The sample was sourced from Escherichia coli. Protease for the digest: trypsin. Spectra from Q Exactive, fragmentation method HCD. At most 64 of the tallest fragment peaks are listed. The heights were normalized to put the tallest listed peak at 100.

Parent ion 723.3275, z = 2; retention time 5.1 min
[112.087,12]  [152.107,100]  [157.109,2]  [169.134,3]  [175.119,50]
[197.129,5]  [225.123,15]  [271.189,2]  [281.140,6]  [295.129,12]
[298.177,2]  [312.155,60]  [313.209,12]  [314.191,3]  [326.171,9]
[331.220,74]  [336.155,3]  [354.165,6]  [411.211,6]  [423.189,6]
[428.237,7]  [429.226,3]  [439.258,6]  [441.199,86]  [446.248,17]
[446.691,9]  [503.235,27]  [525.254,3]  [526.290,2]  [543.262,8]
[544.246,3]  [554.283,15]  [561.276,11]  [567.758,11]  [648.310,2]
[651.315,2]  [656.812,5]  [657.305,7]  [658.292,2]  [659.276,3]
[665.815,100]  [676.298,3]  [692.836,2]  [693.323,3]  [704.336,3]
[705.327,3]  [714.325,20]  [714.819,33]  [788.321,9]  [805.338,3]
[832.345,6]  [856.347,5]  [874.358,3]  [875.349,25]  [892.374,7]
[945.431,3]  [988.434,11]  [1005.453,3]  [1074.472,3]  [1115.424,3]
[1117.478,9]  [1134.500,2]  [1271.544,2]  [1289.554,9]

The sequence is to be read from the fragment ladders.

The precursor sits at m/z 723.3275 with charge 2+, so the neutral mass is 1444.640 Da.

The y series is read from the C-terminus and starts from water plus a proton (19.018):
y1 175.119: +156.101 = R
y2 331.220: +156.101 = R
y3 446.248: +115.028 = D
y4 561.276: +115.028 = D
y5 676.298: +115.022 = D
y6 805.338: +129.040 = E
y7 892.374: +87.036 = S
y8 1005.453: +113.079 = L/I
y9 1134.500: +129.047 = E
Interval from the last y ion to the full peptide (MH+): 311.15 = a stretch that the mass alone does not identify

b series, read from the N-terminus, starting from a proton (1.007):
b ion 312.155: +311.148 = a stretch that the mass alone does not identify
b ion 441.199: +129.044 = E
b ion 554.283: +113.084 = L/I
b ion 1115.424: +561.141 = a stretch that the mass alone does not identify
b ion 1271.544: +156.120 = R
Subtracting water and the last b ion from MH+: 156.09 = R

So far the sequence reads {311.148}ELSEDDDRR, with masses in place of the unread parts. Any L could be I.

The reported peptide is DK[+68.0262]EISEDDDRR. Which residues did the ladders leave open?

311.148 Da is DK[+68.0262], whose residues add up to 311.148.
Calculated mass 1444.643 Da; observed 1444.640 Da.

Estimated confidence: 99%
Marked peaks:
y10++ 665.82
b3+ 441.20
y2+ 331.22
b2+ 312.16
y1+ 175.12
p-NH3++ 714.82
y8++ 503.24
y7-NH3+ 875.35
p-H2O++ 714.33
y3+ 446.25
b4+ 554.28
immonium R-NH3 112.09
b2-NH3+ 295.13
y2-H2O+ 313.21
y9++ 567.76
y4+ 561.28
y8-NH3+ 988.43
y7++ 446.69
y9-NH3+ 1117.48
y6-NH3+ 788.32
internal-K[+68.0262]E 326.17
y4-H2O+ 543.26
y7+ 892.37
y3-H2O+ 428.24
y10-NH3++ 657.31
internal-K[+68.0262]EI 439.26
b3-H2O+ 423.19
y10-H2O++ 656.81
y2-NH3+ 314.19
y4-NH3+ 544.25
y6+ 805.34
y5+ 676.30
y8+ 1005.45
y3-NH3+ 429.23
y7-H2O+ 874.36
y5-NH3+ 659.28
b9+ 1115.42
y5-H2O+ 658.29
a4+ 526.29
y1-H2O+ 157.11
y9+ 1134.50
internal-K[+68.0262]E-CO 298.18
b10+ 1271.54